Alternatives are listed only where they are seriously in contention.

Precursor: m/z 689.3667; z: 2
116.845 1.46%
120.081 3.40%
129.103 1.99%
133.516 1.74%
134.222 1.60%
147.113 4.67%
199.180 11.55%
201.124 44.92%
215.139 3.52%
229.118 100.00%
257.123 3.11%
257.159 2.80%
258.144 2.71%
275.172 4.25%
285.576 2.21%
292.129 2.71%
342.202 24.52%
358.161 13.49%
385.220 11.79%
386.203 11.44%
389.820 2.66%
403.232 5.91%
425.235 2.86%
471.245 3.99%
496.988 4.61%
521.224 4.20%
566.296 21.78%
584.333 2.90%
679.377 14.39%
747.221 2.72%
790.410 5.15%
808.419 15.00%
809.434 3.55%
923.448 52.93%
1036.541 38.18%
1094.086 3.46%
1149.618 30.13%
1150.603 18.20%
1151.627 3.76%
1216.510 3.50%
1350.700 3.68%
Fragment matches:
ion	m/z
y1	147.11
y2	275.17
y3	403.23
y4	566.30
y5	679.38
y6	808.42
y7	923.45
y8	1036.54
y9	1149.62
b2	229.12
b3	342.20
y1-H2O	129.10
y2-H2O	257.16
y2-NH3	258.14
y3-H2O	385.22
y3-NH3	386.20
y6-H2O	790.41
a2	201.12
internal QQ	257.12
internal YQ	292.13
internal LN(+0.98)E	358.16
internal EILN(+0.98)	471.25
internal N(+0.98)ELY	521.22
Match: VEILN(+0.98)ELYQQK (99%)
Protein: Transport and Golgi organization protein 1 homolog (MIA3, Q5JRA6)
Protein positions: 1520-1530

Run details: The sample was obtained from Homo sapiens. Protease for the digest: trypsin. The peptide ions were fragmented by HCD.